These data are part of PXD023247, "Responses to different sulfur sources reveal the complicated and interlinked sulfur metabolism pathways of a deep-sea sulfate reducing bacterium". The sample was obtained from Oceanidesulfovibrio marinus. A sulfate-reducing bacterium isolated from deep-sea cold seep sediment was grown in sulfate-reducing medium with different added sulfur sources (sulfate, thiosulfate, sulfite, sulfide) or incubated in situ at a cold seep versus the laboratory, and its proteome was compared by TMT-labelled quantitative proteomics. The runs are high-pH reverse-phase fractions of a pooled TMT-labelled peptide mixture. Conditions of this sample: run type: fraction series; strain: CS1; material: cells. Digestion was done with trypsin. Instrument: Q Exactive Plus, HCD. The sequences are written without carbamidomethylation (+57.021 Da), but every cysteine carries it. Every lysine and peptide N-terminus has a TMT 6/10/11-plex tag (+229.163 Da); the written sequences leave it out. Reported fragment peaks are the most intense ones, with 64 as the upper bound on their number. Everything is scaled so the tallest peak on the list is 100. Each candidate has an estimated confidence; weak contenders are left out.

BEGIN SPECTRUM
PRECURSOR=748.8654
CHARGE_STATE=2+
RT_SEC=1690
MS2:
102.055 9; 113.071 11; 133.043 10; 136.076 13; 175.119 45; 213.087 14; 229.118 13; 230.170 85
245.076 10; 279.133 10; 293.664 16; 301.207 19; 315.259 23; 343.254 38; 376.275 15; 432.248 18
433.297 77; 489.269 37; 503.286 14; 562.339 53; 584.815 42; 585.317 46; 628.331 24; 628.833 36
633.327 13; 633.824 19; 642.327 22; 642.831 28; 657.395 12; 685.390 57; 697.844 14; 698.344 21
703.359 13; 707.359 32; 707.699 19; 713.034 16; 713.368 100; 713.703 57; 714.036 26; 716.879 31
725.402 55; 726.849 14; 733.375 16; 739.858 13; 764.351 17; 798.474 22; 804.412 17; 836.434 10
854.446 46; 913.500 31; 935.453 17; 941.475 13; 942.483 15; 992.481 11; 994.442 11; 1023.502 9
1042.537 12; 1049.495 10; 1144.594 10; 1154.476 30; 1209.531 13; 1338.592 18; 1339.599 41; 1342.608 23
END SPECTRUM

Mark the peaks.
y1 at 175.119, y7 at 764.351, y9 at 994.442, y10 at 1154.476, b1 at 343.254, b2 at 503.286, b4 at 733.375, b5 at 804.412, b6 at 935.453, b7 at 992.481, b8 at 1049.495, b9 at 1209.531, a1 at 315.259, precursor-H2O 2+ at 739.858, immonium E at 102.055, immonium C(cam) at 133.043, tag ion at 230.170

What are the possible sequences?
LCTEAMGGCIR [99%]

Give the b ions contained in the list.
b1, b2, b4, b5, b6, b7, b8 and b9.